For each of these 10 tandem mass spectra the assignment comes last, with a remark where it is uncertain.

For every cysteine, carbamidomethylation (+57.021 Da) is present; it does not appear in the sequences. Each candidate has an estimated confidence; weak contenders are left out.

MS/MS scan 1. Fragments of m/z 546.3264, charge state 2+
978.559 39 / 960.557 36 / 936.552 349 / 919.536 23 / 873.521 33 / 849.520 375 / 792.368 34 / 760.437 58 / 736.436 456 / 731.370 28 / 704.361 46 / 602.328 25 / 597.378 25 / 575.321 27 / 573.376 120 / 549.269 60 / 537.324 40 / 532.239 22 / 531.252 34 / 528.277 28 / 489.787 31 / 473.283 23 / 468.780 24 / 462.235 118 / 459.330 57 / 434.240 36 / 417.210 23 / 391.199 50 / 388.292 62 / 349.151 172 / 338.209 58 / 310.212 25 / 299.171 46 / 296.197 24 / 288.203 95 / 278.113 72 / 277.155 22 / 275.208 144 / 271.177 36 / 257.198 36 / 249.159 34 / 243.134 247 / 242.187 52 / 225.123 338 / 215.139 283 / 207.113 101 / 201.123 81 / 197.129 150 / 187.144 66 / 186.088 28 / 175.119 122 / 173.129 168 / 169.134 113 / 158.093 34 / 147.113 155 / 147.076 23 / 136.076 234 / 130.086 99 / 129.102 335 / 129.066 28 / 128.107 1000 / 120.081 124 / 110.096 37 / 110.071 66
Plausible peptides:
1. (ac)-LSIYNALKK: 0.80
Measured neutral mass: 1090.638 Da
Ions assigned:
a1: 128.107
y1-H2O: 129.102
y1-NH3: 130.086
imm(Y): 136.076
y1: 147.113
int NA-CO: 158.093
int SI-CO: 173.129
int NA: 186.088
int SI: 201.123
a2: 215.139
b2-H2O: 225.123
int LK: 242.187
b2: 243.134
int IY-CO: 249.159
y2-H2O: 257.198
y2: 275.208
int IY: 277.155
int YN: 278.113
int NAL: 299.171
b3-H2O: 338.209
int YNA: 349.151
y3: 388.292
int IYN: 391.199
y4: 459.330
int IYNA: 462.235
y8 2+: 468.780
precursor-H2O 2+: 537.324
y5: 573.376
b6: 704.361
y6: 736.436
y7: 849.520
y8: 936.552

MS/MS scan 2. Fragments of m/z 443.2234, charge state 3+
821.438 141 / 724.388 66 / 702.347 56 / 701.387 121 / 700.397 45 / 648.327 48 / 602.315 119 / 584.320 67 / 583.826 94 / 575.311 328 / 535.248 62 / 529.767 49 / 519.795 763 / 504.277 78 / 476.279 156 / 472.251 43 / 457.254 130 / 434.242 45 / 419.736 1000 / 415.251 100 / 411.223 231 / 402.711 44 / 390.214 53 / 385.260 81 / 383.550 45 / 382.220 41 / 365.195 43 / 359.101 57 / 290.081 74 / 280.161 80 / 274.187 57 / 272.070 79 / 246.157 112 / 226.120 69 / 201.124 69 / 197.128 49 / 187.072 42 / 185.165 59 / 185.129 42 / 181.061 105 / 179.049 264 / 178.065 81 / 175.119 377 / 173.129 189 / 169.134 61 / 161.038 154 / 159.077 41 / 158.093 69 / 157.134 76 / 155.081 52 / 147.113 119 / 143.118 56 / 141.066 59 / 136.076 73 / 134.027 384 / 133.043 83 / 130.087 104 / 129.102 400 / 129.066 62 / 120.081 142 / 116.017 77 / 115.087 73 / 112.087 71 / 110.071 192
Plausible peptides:
1. CQ(deam)SLPQRPNAR: 0.99
Monoisotopic mass: 1326.6463 Da; Explained intensity: 51%; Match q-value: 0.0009; Measured neutral mass: 1326.648 Da
Ions assigned:
imm(R-NH3): 112.087
a1: 133.043
y1-NH3: 158.093
int SL-CO: 173.129
y1: 175.119
int SL: 201.124
int PQ: 226.120
y2: 246.157
b2-H2O: 272.070
b2: 290.081
b3-H2O: 359.101
int PQR: 382.220
y7-NH3 2+: 411.223
y7 2+: 419.736
y4: 457.254
y8 2+: 476.279
y9 2+: 519.795
y10-H2O 2+: 575.311
y10 2+: 584.320
y6-NH3: 724.388
y7-NH3: 821.438

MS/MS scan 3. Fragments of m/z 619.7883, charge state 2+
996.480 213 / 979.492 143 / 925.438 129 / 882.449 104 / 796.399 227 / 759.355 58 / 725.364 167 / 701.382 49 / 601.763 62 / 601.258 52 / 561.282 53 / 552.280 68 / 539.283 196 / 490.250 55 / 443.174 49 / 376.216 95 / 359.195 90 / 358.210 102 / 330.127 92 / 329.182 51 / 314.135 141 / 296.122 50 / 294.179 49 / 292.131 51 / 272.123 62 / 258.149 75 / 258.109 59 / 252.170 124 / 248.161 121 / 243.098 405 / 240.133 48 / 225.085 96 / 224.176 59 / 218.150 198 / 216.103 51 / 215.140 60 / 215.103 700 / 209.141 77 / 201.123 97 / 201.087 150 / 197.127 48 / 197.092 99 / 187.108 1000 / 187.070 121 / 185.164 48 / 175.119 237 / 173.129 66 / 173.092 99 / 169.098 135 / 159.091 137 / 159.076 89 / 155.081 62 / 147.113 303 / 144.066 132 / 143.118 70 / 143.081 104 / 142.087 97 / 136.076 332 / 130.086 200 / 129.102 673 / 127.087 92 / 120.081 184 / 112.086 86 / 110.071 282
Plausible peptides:
1. (ac)-AEAEAWYQTK: 0.80
Measured neutral mass: 1237.562 Da
Ions assigned:
y1-H2O: 129.102
y1-NH3: 130.086
imm(Y): 136.076
y1: 147.113
imm(W): 159.091
a2: 215.103
b2-H2O: 225.085
b2: 243.098
y2: 248.161
int AEA: 272.123
b3-H2O: 296.122
b3: 314.135
int EAE: 330.127
y3-H2O: 358.210
y3-NH3: 359.195
y3: 376.216
b4: 443.174
y4: 539.283
y5: 725.364
y6: 796.399
y7: 925.438
y8: 996.480

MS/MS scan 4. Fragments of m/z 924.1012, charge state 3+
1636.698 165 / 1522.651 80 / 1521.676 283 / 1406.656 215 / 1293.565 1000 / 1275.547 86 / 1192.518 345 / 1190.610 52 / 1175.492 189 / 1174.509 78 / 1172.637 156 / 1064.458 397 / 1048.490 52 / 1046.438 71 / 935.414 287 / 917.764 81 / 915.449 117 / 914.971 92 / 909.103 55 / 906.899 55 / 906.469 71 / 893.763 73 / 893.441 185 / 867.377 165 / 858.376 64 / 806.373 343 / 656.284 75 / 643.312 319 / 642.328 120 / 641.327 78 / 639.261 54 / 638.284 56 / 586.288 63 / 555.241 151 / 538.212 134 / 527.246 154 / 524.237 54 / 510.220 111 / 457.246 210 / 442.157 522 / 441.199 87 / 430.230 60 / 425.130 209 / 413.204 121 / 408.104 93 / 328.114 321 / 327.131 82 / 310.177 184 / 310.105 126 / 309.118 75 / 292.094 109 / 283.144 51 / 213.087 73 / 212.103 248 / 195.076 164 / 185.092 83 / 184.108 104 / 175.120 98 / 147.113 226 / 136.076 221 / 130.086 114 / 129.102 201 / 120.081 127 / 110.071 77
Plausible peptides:
1. GEQ(deam)GFMGPPGPQGQPGLPGSPGHATEGPK: 0.25
2. GEQGFMGPPGPQGQ(deam)PGLPGSPGHATEGPK: 0.10
3. GEQGFMGPPGPQ(deam)GQPGLPGSPGHATEGPK: 0.10
Measured neutral mass: 2769.282 Da
Ions assigned (best match):
imm(H): 110.071
imm(F): 120.081
y1-H2O: 129.102
y1-NH3: 130.086
y1: 147.113
y4-NH3: 413.204
y4: 430.230
y9: 893.441
y19 2+: 906.469

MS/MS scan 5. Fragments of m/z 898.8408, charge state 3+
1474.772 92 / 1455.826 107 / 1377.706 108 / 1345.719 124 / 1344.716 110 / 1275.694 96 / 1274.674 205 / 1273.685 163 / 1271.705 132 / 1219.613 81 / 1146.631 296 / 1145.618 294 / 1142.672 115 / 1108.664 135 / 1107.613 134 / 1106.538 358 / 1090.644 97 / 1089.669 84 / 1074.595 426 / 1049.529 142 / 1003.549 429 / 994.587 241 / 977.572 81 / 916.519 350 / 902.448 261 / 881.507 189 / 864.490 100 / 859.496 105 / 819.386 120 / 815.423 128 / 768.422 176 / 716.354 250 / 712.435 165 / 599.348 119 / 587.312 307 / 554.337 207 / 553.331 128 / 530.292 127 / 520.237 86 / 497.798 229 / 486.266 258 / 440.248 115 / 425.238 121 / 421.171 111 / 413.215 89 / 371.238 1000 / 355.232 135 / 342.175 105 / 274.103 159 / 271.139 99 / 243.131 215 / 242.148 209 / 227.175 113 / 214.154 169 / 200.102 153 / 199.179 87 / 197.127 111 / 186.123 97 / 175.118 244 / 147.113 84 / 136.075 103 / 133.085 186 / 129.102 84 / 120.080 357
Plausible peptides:
1. QLLSPGTALILLEAQ(deam)AASGFLLDPVR: 0.70
2. QLLSPGTALILLEAQAASGFLLDPVR with an M+1 precursor: 0.20
The extra dalton could be deamidation or an isotope peak.
Measured neutral mass: 2693.501 Da
Ions assigned (best match):
imm(F): 120.080
y1: 175.118
y3 2+: 186.123
int PV: 197.127
int LL-CO: 199.179
a2: 214.154
int LL: 227.175
b2: 242.148
int LE: 243.131
b3: 355.232
y3: 371.238
b4-NH3: 425.238
int PGTAL: 440.248
y4: 486.266
int PGTALI: 553.331
y5: 599.348
y6: 712.435
b8: 768.422
y7: 859.496
b9-NH3: 864.490
b9: 881.507
y8: 916.519
b10-NH3: 977.572
b10: 994.587
y9: 1003.549
y10: 1074.595
b11-H2O: 1089.669
b11-NH3: 1090.644
y11: 1145.618
y11 M+1: 1146.631
y12: 1274.674
y13: 1345.719
y14: 1474.772

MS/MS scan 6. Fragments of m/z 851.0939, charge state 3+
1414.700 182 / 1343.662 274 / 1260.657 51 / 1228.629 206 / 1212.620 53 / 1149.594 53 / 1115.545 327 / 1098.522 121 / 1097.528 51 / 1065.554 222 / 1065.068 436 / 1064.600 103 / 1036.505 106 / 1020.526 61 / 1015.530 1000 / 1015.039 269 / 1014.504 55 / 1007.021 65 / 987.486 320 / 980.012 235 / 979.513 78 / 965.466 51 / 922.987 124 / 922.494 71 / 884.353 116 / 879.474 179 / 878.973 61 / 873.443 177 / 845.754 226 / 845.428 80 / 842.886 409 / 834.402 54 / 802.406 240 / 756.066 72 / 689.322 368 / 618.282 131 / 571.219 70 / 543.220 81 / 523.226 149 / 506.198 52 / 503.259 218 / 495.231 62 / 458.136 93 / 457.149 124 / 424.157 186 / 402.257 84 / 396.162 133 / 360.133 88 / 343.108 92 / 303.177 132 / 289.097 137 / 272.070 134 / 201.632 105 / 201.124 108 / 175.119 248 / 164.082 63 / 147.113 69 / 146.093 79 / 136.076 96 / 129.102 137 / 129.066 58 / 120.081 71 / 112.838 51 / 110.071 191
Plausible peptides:
1. N(deam)GNHVANSPVSIMVVQSEIGDARR: 0.55
2. NGN(deam)HVANSPVSIMVVQSEIGDARR: 0.35
Positional isomers that this scan does not fully resolve.
Measured neutral mass: 2550.260 Da
Ions assigned (best match):
imm(H): 110.071
y1: 175.119
y3 2+: 201.632
a4: 396.162
y3: 402.257
b4: 424.157
a5: 495.231
b5-NH3: 506.198
b5: 523.226
precursor-NH3 3+: 845.428
y16 2+: 878.973
y17 2+: 922.494
y18 2+: 979.513
y9-NH3: 1014.504
y12-NH3: 1343.662

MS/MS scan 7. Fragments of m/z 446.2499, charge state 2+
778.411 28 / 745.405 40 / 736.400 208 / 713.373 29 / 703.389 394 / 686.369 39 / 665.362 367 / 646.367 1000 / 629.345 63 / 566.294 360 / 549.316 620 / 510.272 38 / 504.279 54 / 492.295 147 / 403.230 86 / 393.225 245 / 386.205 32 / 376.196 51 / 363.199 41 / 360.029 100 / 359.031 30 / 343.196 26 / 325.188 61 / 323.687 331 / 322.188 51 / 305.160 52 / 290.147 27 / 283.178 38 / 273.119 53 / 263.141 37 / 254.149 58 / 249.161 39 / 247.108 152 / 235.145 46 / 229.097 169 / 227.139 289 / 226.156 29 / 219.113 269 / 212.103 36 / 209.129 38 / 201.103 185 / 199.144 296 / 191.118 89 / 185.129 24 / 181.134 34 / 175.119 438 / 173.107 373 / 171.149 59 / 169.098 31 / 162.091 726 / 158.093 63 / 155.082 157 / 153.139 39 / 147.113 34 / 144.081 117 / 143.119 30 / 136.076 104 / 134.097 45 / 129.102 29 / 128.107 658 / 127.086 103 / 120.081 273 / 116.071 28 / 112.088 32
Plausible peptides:
1. (ac)-LAVYIDR: 0.85
Monoisotopic mass: 890.4862 Da; Explained intensity: 31%; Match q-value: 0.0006; Measured neutral mass: 890.485 Da
Ions assigned:
imm(R-NH3): 112.088
a1: 128.107
imm(Y): 136.076
y1-NH3: 158.093
y1: 175.119
a2: 199.144
b2-H2O: 209.129
b2: 227.139
y2-NH3: 273.119
y2: 290.147
y3-NH3: 386.205
y3: 403.230
y4: 566.294
y5: 665.362
y6: 736.400

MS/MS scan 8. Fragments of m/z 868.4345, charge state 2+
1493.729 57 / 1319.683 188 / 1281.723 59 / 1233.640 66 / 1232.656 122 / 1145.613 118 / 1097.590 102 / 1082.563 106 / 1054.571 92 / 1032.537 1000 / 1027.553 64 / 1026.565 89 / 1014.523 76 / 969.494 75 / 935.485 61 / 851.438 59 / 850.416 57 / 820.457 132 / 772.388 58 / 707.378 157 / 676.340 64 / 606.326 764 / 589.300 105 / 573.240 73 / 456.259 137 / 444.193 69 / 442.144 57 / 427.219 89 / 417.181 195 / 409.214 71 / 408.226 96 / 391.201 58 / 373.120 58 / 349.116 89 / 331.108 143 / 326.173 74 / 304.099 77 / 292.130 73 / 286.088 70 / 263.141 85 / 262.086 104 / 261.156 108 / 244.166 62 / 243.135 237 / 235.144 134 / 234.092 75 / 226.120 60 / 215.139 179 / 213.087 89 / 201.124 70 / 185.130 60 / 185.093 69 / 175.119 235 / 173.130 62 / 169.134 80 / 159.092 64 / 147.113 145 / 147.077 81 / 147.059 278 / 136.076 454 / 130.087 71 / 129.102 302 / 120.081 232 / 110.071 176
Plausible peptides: none found
Measured neutral mass: 1734.854 Da

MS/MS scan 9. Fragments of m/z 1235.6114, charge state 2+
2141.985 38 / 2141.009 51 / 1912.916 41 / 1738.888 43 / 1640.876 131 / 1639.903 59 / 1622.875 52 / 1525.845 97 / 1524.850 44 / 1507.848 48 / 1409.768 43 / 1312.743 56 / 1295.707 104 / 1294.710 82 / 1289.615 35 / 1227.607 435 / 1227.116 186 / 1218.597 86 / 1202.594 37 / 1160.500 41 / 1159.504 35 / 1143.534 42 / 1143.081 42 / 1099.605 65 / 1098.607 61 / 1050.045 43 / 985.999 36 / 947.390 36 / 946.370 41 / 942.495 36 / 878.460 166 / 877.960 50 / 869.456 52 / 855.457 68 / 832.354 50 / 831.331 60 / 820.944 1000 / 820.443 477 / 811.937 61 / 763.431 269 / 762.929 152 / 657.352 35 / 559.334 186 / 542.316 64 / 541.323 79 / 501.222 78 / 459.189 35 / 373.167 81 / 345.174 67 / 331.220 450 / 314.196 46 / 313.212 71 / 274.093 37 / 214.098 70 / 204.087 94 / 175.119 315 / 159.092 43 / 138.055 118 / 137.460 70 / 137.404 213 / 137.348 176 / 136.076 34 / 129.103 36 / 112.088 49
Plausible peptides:
1. WWQSQN(deam)DVNPVSLQLDLDRR: 0.90
Monoisotopic mass: 2469.2037 Da; Explained intensity: 39%; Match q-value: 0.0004; Measured neutral mass: 2469.208 Da
Ions assigned:
imm(R-NH3): 112.088
imm(W): 159.092
y1: 175.119
y2-H2O: 313.212
y2-NH3: 314.196
y2: 331.220
a2: 345.174
b2: 373.167
b3: 501.222
y4-H2O: 541.323
y4: 559.334
y13 2+: 762.929
y13 2+ M+1: 763.431
y14-NH3 2+: 811.937
y14 2+: 820.443
y15 2+: 877.960
b7: 946.370
y11-NH3: 1294.710
y11-NH3 M+1: 1295.707
y13: 1524.850

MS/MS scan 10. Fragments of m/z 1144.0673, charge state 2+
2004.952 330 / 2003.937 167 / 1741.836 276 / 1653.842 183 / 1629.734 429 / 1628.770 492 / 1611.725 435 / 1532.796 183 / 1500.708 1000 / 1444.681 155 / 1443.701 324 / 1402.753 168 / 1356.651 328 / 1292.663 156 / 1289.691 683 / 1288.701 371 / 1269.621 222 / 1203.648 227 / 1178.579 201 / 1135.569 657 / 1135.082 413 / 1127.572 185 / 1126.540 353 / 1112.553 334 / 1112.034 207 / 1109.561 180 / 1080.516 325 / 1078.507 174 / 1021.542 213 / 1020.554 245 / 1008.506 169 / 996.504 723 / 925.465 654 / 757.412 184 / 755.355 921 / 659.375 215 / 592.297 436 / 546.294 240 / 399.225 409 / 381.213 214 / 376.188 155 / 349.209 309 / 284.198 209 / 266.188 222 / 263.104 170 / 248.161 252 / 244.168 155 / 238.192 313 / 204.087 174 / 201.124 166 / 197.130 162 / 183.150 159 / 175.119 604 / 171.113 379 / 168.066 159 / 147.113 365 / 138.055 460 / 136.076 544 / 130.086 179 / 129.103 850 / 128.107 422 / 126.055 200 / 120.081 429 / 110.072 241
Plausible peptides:
1. (ac)-IKDFLQGSSCIAGIYNETTK: 0.85
Monoisotopic mass: 2286.1202 Da; Explained intensity: 60%; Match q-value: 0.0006; Measured neutral mass: 2286.120 Da
Ions assigned:
imm(F): 120.081
a1: 128.107
y1-H2O: 129.103
y1-NH3: 130.086
imm(Y): 136.076
y1: 147.113
int GI: 171.113
y2: 248.161
int DF: 263.104
b2-H2O: 266.188
b2: 284.198
y3: 349.209
int DFL: 376.188
b3-H2O: 381.213
b3: 399.225
b4: 546.294
y5: 592.297
b5: 659.375
y6: 755.355
y8: 925.465
y9: 996.504
precursor-NH3 2+: 1135.569
y11: 1269.621
y12: 1356.651
y13: 1443.701
y14: 1500.708
b14: 1532.796
y15-NH3: 1611.725
y15: 1628.770
y16: 1741.836
y18: 2003.937
y18 M+1: 2004.952

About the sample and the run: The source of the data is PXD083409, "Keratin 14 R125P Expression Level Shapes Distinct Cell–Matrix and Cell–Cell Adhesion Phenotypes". Biological source: Homo sapiens. Protease for the digest: trypsin. The instrument in this experiment was Q Exactive HF.